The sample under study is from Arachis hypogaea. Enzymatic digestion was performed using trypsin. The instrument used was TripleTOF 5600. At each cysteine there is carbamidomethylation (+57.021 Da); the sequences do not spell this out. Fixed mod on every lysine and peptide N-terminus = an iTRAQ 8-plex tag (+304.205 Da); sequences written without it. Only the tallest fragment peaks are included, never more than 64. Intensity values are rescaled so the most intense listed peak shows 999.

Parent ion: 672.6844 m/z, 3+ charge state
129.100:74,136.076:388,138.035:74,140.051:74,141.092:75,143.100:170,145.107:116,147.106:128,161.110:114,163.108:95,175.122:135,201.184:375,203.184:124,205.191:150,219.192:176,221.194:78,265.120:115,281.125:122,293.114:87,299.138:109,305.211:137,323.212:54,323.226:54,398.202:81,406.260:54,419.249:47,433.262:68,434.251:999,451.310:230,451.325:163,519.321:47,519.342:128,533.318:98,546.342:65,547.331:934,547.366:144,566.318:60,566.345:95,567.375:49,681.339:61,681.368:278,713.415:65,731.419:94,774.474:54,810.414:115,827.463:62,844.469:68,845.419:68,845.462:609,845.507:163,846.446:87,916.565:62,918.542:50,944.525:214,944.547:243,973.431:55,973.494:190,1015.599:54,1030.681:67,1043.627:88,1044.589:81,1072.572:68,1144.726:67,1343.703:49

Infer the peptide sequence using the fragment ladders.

Precursor m/z 672.6844 at 3+ works out to 2015.031 Da neutral mass.

Reading the y ions from the C-terminus, with water plus a proton (19.018) as the start:
y1 451.325: +432.307 = K(+304.21)
y2 566.345: +115.020 = D
y3 681.368: +115.023 = D
y4 810.414: +129.046 = E
y5 973.494: +163.080 = Y
Gap from the last y ion to MH+: 1042.54 = an unassigned stretch

With a proton (1.007) as the starting point, the b ladder from the N-terminus reads:
b1 434.251: +433.244 = E with the terminal +304.21
b2 547.331: +113.080 = L/I
b4 731.419: +184.088 = a gap consistent with P + S
b5 845.462: +114.043 = N
b6 944.525: +99.063 = V

The complement of y 973.494 lies 99.03 from b 944.525: V

What the steps support is EL[184.088 Da]NVVYEDDK; they leave the rest open. L is written for L/I.

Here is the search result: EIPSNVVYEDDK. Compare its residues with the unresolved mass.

184.088 Da is PS, whose residues add up to 184.085.
Whole peptide: calculated 2015.067 Da, measured 2015.031.

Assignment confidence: 99%
Peak labels: 451.33 [y1], 566.35 [y2], 681.37 [y3], 810.41 [y4], 973.49 [y5], 434.25 [b1], 547.33 [b2], 731.42 [b4], 845.46 [b5], 944.53 [b6], 713.42 [b4-H2O], 827.46 [b5-H2O], 406.26 [a1], 519.34 [a2], 293.11 [int YE], 398.20 [int PSNV], 136.08 [imm. Y], 305.21 [cleaved tag]